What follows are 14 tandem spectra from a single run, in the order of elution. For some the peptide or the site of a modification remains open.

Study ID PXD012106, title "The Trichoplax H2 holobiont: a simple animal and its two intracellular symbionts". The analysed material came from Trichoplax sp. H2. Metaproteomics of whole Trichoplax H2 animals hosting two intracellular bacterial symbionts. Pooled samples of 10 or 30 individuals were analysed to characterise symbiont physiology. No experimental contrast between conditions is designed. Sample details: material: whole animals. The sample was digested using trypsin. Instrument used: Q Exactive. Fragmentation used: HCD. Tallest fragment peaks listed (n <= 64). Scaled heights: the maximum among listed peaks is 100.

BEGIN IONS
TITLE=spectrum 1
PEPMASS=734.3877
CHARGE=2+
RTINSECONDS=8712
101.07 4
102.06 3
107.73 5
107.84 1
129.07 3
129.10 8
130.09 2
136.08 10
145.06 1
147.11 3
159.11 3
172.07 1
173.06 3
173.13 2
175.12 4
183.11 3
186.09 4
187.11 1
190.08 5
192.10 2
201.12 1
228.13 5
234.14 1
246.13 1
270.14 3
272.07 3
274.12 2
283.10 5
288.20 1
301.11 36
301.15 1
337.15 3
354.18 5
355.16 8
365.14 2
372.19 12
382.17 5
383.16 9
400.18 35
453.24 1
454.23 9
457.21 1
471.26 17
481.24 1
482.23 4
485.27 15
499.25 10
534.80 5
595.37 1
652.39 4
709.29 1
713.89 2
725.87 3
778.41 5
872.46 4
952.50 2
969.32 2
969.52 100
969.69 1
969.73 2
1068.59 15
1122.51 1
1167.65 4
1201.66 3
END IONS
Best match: N[+0.9840]GQVVPGYGHAVLR
Probability correct: 90%
Next best: NGQ[+0.9840]VVPGYGHAVLR (5%)
Peak annotations (first sequence):
m/z 101.07: imm(Q)
m/z 136.08: imm(Y)
m/z 145.06: a2
m/z 173.06: b2
m/z 175.12: y1
m/z 186.09: internal-GQ
m/z 228.13: internal-QV
m/z 283.10: b3-H2O
m/z 288.20: y2
m/z 301.11: b3
m/z 372.19: a4
m/z 382.17: b4-H2O
m/z 383.16: b4-NH3
m/z 400.18: b4
m/z 471.26: a5
m/z 481.24: b5-H2O
m/z 482.23: b5-NH3
m/z 485.27: y9++
m/z 499.25: b5
m/z 534.80: y10++
m/z 595.37: y5
m/z 652.39: y6
m/z 725.87: parent-NH3++
m/z 952.50: y9-NH3
m/z 969.52: y9
m/z 1068.59: y10

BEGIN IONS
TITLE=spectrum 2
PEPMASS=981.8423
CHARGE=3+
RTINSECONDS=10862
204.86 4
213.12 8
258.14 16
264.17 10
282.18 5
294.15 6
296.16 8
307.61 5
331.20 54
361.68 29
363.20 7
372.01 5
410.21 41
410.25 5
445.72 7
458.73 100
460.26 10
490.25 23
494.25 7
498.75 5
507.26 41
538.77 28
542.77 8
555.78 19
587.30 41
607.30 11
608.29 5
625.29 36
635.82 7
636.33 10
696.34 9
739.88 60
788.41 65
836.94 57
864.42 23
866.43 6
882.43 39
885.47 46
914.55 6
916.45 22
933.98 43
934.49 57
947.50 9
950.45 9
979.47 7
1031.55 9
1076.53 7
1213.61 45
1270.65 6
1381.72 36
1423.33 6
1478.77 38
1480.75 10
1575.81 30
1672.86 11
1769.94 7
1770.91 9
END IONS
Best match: SVAPPTGGSQPPPPPPPPAPTANSNANLPSK isolated at M+1
Probability correct: 90%
Peak annotations:
m/z 258.14: b3
m/z 296.16: internal-PPT
m/z 331.20: y3
m/z 363.20: y7-H2O++
m/z 410.21: internal-SQPP
m/z 460.26: internal-PPPPA
m/z 739.88: y15++
m/z 788.41: y16++
m/z 836.94: y17++
m/z 864.42: b10-H2O
m/z 882.43: b10
m/z 885.47: y18++
m/z 933.98: y19++
m/z 934.49: y19++ 13C
m/z 979.47: b11
m/z 1076.53: b12
m/z 1213.61: y12
m/z 1270.65: b14
m/z 1381.72: y14
m/z 1478.77: y15
m/z 1575.81: y16
m/z 1672.86: y17
m/z 1769.94: y18

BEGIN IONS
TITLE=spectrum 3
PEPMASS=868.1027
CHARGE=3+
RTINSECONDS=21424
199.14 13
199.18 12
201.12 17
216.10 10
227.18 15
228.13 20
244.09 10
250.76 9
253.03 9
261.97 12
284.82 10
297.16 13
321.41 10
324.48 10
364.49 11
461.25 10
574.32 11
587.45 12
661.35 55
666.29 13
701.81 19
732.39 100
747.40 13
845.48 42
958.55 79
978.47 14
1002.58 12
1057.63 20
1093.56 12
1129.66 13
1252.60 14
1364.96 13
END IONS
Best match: GGTVNAGNASGIC[+57.0215]DGAAAVILASEQAVK isolated at M+1
Probability correct: 90%
Peak annotations:
m/z 199.18: internal-IL-CO
m/z 201.12: internal-TV
m/z 216.10: b3
m/z 227.18: internal-IL
m/z 244.09: internal-DGA
m/z 297.16: b4-H2O
m/z 574.32: y5
m/z 661.35: y6
m/z 732.39: y7
m/z 845.48: y8
m/z 958.55: y9
m/z 1057.63: y10

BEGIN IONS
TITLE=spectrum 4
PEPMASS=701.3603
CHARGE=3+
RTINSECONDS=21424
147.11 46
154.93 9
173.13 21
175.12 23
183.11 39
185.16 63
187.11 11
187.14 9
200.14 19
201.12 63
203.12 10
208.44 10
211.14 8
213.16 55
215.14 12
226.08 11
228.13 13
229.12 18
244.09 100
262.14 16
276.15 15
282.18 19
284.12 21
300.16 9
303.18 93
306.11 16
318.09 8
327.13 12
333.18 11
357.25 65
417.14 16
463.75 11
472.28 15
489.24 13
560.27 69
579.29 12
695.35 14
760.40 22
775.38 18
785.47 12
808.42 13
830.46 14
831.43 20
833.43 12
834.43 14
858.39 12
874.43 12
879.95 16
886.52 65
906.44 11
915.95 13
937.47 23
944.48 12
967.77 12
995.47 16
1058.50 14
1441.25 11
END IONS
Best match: ISVMGGEQAANVLATVAADQR isolated at M+1
Probability correct: 90%
Peak annotations:
m/z 173.13: a2
m/z 175.12: y1
m/z 183.11: b2-H2O
m/z 201.12: b2
m/z 226.08: internal-GGE-H2O
m/z 244.09: internal-GGE
m/z 282.18: b3-H2O
m/z 303.18: y2
m/z 463.75: y9-H2O++
m/z 489.24: y4
m/z 560.27: y5
m/z 695.35: parent-NH3+++
m/z 760.40: y7
m/z 831.43: y8
m/z 1058.50: b11

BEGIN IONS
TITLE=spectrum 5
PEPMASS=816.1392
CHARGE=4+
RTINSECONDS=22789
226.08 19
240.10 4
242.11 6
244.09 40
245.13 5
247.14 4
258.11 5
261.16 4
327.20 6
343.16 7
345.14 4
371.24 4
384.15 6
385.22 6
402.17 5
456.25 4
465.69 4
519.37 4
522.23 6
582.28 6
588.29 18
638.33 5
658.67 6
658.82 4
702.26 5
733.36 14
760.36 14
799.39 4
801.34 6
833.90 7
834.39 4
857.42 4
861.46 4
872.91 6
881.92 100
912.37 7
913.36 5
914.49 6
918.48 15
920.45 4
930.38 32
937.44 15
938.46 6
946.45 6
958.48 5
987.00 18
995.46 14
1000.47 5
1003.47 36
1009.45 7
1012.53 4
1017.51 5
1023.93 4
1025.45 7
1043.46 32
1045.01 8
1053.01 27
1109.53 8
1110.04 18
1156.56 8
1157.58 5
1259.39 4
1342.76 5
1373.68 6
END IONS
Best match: NETGGGEGVEILVNEPFENDELGKGQYTHK isolated at M+1
Probability correct: 99%
Peak annotations:
m/z 226.08: b2-H2O
m/z 244.09: b2
m/z 245.13: y6+++
m/z 327.20: internal-LVN
m/z 343.16: internal-VNE
m/z 345.14: b3
m/z 384.15: b4-H2O
m/z 385.22: y3
m/z 588.29: y15+++
m/z 638.33: y11++
m/z 702.26: b8
m/z 733.36: y6
m/z 801.34: b9
m/z 861.46: y7
m/z 872.91: y15-H2O++
m/z 881.92: y15++
m/z 912.37: b10-H2O
m/z 913.36: b10-NH3
m/z 918.48: y8
m/z 930.38: b10
m/z 937.44: y16-H2O++
m/z 946.45: y16++
m/z 1003.47: y17++
m/z 1025.45: b11-H2O
m/z 1043.46: b11
m/z 1053.01: y18++
m/z 1109.53: y19++
m/z 1110.04: y19++ 13C
m/z 1156.56: b12
m/z 1157.58: y20-NH3++

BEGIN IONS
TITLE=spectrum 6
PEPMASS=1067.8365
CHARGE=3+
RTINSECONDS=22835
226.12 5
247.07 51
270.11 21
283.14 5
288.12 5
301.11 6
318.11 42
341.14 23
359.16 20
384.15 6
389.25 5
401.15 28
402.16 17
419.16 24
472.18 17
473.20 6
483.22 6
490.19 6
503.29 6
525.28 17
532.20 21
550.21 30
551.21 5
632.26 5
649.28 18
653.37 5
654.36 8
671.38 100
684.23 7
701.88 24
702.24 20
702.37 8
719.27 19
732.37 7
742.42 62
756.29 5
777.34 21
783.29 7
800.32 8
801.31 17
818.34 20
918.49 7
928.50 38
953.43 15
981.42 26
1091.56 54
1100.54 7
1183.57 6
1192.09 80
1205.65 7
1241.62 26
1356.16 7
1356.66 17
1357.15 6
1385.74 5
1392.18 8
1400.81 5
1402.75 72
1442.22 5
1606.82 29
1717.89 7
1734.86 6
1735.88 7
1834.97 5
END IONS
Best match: MDATANDVPSSYDVQGFPTIYWAPANNKK isolated at M+1
Probability correct: 99%
Peak annotations:
m/z 247.07: b2
m/z 270.11: internal-DAT-H2O
m/z 283.14: internal-PAN
m/z 288.12: internal-DAT
m/z 301.11: internal-AND
m/z 318.11: b3
m/z 359.16: internal-DATA
m/z 389.25: y3
m/z 401.15: b4-H2O
m/z 402.16: internal-TAND
m/z 419.16: b4
m/z 472.18: b5-H2O
m/z 490.19: b5
m/z 503.29: y4
m/z 525.28: internal-PANNK
m/z 550.21: internal-PSSYD
m/z 649.28: internal-PSSYDV
m/z 654.36: y6-NH3
m/z 671.38: y6
m/z 701.88: y12++
m/z 702.24: b7-NH3
m/z 719.27: b7
m/z 732.37: internal-PTIYWA
m/z 742.42: y7
m/z 800.32: b8-H2O
m/z 801.31: b8-NH3
m/z 818.34: b8
m/z 928.50: y8
m/z 1091.56: y9
m/z 1183.57: y21-NH3++
m/z 1192.09: y21++
m/z 1241.62: y22++
m/z 1356.16: y24++
m/z 1356.66: y24++ 13C
m/z 1385.74: y12-NH3
m/z 1402.75: y12
m/z 1442.22: y26++
m/z 1606.82: y14
m/z 1717.89: y15-NH3

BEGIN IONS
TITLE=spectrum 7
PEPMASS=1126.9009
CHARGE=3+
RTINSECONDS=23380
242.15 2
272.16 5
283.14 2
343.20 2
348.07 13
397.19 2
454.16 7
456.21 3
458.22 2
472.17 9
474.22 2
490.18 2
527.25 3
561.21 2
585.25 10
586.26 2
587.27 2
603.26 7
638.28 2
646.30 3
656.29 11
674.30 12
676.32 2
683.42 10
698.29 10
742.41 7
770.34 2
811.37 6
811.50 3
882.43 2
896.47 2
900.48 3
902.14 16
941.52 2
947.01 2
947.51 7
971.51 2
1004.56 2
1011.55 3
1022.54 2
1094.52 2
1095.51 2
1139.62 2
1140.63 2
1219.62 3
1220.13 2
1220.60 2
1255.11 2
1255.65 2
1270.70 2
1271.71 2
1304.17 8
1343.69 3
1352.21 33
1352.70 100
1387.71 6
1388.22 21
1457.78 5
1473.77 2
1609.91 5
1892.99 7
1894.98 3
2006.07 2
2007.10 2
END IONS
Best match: ESDTGLAPPAMWDLPADKQTLQAEQPLQVAR isolated at M+2
Probability correct: 90%
Peak annotations:
m/z 242.15: internal-GLA
m/z 272.16: internal-TGL
m/z 343.20: internal-QTL
m/z 397.19: internal-PPAM
m/z 472.17: b5-H2O
m/z 490.18: b5
m/z 585.25: b6-H2O
m/z 603.26: b6
m/z 646.30: a7
m/z 656.29: b7-H2O
m/z 674.30: b7
m/z 683.42: y6
m/z 698.29: internal-PPAMWD
m/z 947.01: y17++
m/z 947.51: y17++ 13C
m/z 1011.55: y9
m/z 1139.62: y10
m/z 1140.63: y10 13C
m/z 1219.62: y21++
m/z 1343.69: y24-NH3++
m/z 1352.21: y24++
m/z 1387.71: y25++
m/z 1388.22: y25++ 13C
m/z 1609.91: y14
m/z 1892.99: y17
m/z 2006.07: y18

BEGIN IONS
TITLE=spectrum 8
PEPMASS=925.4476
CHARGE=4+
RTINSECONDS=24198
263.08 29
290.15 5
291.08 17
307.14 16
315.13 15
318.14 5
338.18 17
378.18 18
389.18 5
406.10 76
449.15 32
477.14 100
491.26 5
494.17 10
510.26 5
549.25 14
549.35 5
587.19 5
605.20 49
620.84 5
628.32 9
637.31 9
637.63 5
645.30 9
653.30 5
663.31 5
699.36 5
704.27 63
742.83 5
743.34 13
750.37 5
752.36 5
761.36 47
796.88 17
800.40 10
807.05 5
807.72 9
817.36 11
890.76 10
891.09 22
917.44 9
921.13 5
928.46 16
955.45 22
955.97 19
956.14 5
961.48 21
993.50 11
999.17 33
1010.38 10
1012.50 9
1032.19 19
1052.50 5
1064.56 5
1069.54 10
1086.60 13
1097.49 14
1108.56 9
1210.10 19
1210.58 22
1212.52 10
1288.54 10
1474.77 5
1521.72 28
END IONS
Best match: C[+39.9949]FDAQVIVLNHPGQINPGYAPVLDC[+57.0215]HTAHIAC[+57.0215]K
Probability correct: 75%
Peak annotations:
m/z 263.08: a2
m/z 291.08: b2
m/z 307.14: y2
m/z 315.13: internal-DAQ
m/z 318.14: internal-PGY
m/z 378.18: y3
m/z 389.18: internal-PGYA
m/z 406.10: b3
m/z 449.15: a4
m/z 477.14: b4
m/z 491.26: y4
m/z 549.25: y9++
m/z 587.19: b5-H2O
m/z 605.20: b5
m/z 628.32: y5
m/z 637.31: y17+++
m/z 663.31: y11++
m/z 699.36: y6
m/z 704.27: b6
m/z 752.36: y13-H2O++
m/z 761.36: y13++
m/z 796.88: y14++
m/z 800.40: y7
m/z 807.05: y22+++
m/z 817.36: b7
m/z 890.76: y24+++
m/z 891.09: y24+++ 13C
m/z 928.46: y25+++
m/z 955.45: y17++
m/z 961.48: y26+++
m/z 999.17: y27+++
m/z 1032.19: y28+++
m/z 1097.49: y9
m/z 1212.52: y10
m/z 1521.72: y13

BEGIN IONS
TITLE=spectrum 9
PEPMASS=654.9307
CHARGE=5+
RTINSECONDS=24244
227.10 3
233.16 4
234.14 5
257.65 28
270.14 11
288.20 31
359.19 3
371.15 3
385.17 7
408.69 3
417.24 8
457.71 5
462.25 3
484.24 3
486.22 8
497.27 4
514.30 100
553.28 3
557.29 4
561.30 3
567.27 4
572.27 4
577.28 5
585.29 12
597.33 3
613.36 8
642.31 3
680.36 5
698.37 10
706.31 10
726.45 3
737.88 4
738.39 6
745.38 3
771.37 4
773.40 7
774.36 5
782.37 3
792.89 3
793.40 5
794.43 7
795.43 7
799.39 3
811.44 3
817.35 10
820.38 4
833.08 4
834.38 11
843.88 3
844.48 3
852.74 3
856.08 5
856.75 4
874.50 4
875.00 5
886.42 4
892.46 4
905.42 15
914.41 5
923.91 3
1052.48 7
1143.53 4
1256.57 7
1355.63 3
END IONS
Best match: TPTADVLIFDYTKHPSKPDPSGEC[+57.0215]VPEIR isolated at M+1
Probability correct: 90%
Peak annotations:
m/z 227.10: internal-PE
m/z 257.65: y4++
m/z 270.14: internal-PTA
m/z 288.20: y2
m/z 371.15: internal-PSGE
m/z 385.17: internal-PTAD
m/z 417.24: y3
m/z 484.24: internal-PTADV
m/z 486.22: b5
m/z 497.27: y4-NH3
m/z 514.30: y4
m/z 557.29: a6
m/z 567.27: b6-H2O
m/z 572.27: y10++
m/z 585.29: b6
m/z 613.36: y5
m/z 680.36: b7-H2O
m/z 698.37: b7
m/z 771.37: y20+++
m/z 773.40: y6
m/z 792.89: b14-H2O++
m/z 793.40: b14-NH3++
m/z 811.44: b8
m/z 820.38: y21+++
m/z 833.08: b23+++
m/z 886.42: b24+++
m/z 1143.53: y10
m/z 1355.63: y12

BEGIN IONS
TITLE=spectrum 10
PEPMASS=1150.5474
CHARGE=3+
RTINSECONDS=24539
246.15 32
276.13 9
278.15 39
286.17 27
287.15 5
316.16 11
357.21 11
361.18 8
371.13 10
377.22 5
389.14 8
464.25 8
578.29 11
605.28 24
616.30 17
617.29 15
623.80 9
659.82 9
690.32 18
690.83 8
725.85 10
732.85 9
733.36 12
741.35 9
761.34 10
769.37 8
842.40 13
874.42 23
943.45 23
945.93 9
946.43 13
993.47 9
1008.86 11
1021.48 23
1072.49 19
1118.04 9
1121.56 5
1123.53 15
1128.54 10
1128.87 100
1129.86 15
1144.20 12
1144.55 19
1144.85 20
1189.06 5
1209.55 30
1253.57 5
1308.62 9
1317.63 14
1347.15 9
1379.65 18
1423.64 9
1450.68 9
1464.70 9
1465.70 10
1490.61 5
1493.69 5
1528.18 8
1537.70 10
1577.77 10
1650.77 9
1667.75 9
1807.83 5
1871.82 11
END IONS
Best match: FRC[+57.0215]PEALFQPAFLGM[+15.9949]ESAGIHETTYNSVMK isolated at M+2
Probability correct: 99%
Peak annotations:
m/z 276.13: internal-FQ
m/z 278.15: y2
m/z 287.15: b2-NH3
m/z 316.16: internal-PAF
m/z 377.22: y3
m/z 464.25: y4
m/z 578.29: y5
m/z 605.28: y10++
m/z 623.80: b10++
m/z 690.32: y12++
m/z 725.85: y13++
m/z 732.85: b12++
m/z 733.36: b12++ 13C
m/z 741.35: y6
m/z 761.34: b6
m/z 769.37: y14++
m/z 842.40: y7
m/z 874.42: b7
m/z 943.45: y8
m/z 1021.48: b8
m/z 1072.49: y9
m/z 1128.54: parent-CH4SO+++
m/z 1128.87: parent-CH4SO+++ 13C
m/z 1144.20: parent-NH3+++
m/z 1209.55: y10
m/z 1317.63: b11
m/z 1379.65: y12
m/z 1450.68: y13
m/z 1464.70: b12
m/z 1465.70: b12 13C
m/z 1537.70: y14
m/z 1577.77: b13
m/z 1650.77: y29++

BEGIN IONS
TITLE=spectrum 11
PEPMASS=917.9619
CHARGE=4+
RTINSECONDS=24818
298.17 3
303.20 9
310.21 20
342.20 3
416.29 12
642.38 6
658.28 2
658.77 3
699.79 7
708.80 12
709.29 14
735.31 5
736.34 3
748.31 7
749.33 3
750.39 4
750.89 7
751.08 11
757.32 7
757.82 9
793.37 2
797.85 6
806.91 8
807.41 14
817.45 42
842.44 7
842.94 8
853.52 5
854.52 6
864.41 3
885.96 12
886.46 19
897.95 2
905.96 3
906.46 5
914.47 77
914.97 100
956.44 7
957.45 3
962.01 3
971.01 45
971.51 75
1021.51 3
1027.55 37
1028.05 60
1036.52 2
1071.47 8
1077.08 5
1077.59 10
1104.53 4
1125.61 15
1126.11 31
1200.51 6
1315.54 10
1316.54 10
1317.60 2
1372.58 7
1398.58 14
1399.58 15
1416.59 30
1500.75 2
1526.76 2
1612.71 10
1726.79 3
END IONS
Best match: DLLQEHGYDEDTPVIIGSALC[+57.0215]ALENRNPELGVK isolated at M+3
Probability correct: 95%
Peak annotations:
m/z 298.17: internal-TPV
m/z 303.20: y3
m/z 310.21: internal-PVI
m/z 342.20: b3
m/z 416.29: y4
m/z 642.38: y6
m/z 658.28: b11++
m/z 658.77: b11++ 13C
m/z 699.79: b12-H2O++
m/z 708.80: b12++
m/z 748.31: b13-H2O++
m/z 750.39: y13++
m/z 750.89: y13++ 13C
m/z 757.32: b13++
m/z 757.82: b13++ 13C
m/z 797.85: b14-H2O++
m/z 806.91: y14++
m/z 807.41: y14++ 13C
m/z 842.44: y15++
m/z 842.94: y15++ 13C
m/z 885.96: y16++
m/z 886.46: y16++ 13C
m/z 905.96: y17-NH3++
m/z 906.46: y17-NH3++ 13C
m/z 914.47: y17++
m/z 914.97: y17++ 13C
m/z 956.44: b8
m/z 962.01: y18-H2O++
m/z 971.01: y18++
m/z 971.51: y18++ 13C
m/z 1027.55: y19++
m/z 1028.05: y19++ 13C
m/z 1071.47: b9
m/z 1077.08: y20++
m/z 1077.59: y20++ 13C
m/z 1125.61: y21++
m/z 1126.11: y21++ 13C
m/z 1200.51: b10
m/z 1315.54: b11
m/z 1316.54: b11 13C
m/z 1398.58: b12-H2O
m/z 1399.58: b12-NH3
m/z 1416.59: b12
m/z 1612.71: b14

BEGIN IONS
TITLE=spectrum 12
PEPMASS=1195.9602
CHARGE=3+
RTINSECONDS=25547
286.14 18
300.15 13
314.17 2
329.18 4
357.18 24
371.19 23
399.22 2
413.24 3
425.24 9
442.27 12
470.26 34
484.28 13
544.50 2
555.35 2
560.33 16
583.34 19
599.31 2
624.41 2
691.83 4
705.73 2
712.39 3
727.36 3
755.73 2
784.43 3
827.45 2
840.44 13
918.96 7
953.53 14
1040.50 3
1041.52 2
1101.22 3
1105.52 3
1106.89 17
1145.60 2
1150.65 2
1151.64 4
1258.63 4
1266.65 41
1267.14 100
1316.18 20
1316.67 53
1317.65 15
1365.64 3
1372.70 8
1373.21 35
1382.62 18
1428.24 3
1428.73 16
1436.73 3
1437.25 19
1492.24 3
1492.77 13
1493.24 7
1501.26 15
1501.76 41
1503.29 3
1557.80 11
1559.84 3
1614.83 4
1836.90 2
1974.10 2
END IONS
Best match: AVDALIEQLVPLLEAGDIIIDGGNSQYTDTQRR isolated at M+2
Probability correct: 90%
Peak annotations:
m/z 286.14: b3
m/z 300.15: internal-DAL
m/z 314.17: internal-LEA
m/z 329.18: a4
m/z 357.18: b4
m/z 371.19: internal-IEQ
m/z 399.22: internal-VDAL
m/z 413.24: internal-DALI
m/z 442.27: a5
m/z 470.26: b5
m/z 484.28: internal-LIEQ
m/z 560.33: y4
m/z 583.34: b6
m/z 691.83: y12++
m/z 712.39: b7
m/z 840.44: b8
m/z 918.96: y16++
m/z 953.53: b9
m/z 1040.50: y19++
m/z 1266.65: y23++
m/z 1316.18: y24++
m/z 1316.67: y24++ 13C
m/z 1365.64: y12-NH3
m/z 1372.70: y25++
m/z 1373.21: y25++ 13C
m/z 1382.62: y12
m/z 1428.24: y26-NH3++
m/z 1436.73: y26++
m/z 1492.24: y27-H2O++
m/z 1492.77: y27-NH3++
m/z 1501.26: y27++
m/z 1501.76: y27++ 13C
m/z 1557.80: y28++
m/z 1836.90: y16
m/z 1974.10: b19

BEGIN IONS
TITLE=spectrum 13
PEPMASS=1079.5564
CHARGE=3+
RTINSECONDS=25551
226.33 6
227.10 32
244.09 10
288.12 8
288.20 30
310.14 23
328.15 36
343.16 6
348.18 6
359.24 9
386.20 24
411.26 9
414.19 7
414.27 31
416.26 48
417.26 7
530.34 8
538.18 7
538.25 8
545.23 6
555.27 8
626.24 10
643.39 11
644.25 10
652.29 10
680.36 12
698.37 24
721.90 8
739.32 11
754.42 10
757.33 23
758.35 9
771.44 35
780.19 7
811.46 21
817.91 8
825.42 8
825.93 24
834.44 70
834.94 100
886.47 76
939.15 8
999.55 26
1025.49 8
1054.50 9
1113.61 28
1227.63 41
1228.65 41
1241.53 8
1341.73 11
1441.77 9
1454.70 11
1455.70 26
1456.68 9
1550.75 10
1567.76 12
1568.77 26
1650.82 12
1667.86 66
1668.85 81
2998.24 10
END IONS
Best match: GGEGIDDLPSLLSEAIPETLNNIDQNLGAIR isolated at M+2
Probability correct: 99%
Peak annotations:
m/z 227.10: internal-PE
m/z 244.09: b3
m/z 288.12: internal-SEA
m/z 288.20: y2
m/z 310.14: internal-PET-H2O
m/z 328.15: internal-PET
m/z 359.24: y3
m/z 386.20: a5
m/z 411.26: internal-LPSL
m/z 414.19: b5
m/z 416.26: y4
m/z 555.27: internal-PETLN
m/z 626.24: b7-H2O
m/z 643.39: y6
m/z 644.25: b7
m/z 739.32: b8-H2O
m/z 754.42: y7-NH3
m/z 757.33: b8
m/z 771.44: y7
m/z 825.42: y15-H2O++
m/z 825.93: y15-NH3++
m/z 834.44: y15++
m/z 834.94: y15++ 13C
m/z 886.47: y8
m/z 999.55: y9
m/z 1054.50: b11
m/z 1113.61: y10
m/z 1227.63: y11
m/z 1441.77: y13
m/z 1454.70: b15
m/z 1455.70: b15 13C
m/z 1567.76: b16
m/z 1568.77: b16 13C
m/z 1650.82: y15-NH3
m/z 1667.86: y15

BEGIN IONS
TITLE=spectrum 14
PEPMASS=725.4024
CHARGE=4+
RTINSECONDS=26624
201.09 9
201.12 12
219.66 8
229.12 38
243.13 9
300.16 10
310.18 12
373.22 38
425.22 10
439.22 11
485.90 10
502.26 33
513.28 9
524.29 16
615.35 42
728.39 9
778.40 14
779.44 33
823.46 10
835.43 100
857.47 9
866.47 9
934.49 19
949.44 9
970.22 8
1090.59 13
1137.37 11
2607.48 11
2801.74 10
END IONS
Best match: EVVEAVTILETPPMVVVGVVGYIETPR isolated at M+2
Probability correct: 90%
Peak annotations:
m/z 201.09: internal-EA
m/z 201.12: a2
m/z 229.12: b2
m/z 243.13: internal-LE
m/z 300.16: internal-VEA
m/z 310.18: b3-H2O
m/z 373.22: y3
m/z 425.22: internal-PPMV
m/z 439.22: b4-H2O
m/z 502.26: y4
m/z 524.29: internal-PPMVV
m/z 615.35: y5
m/z 778.40: y6
m/z 823.46: b8-H2O
m/z 835.43: y7
m/z 934.49: y8
m/z 1090.59: y10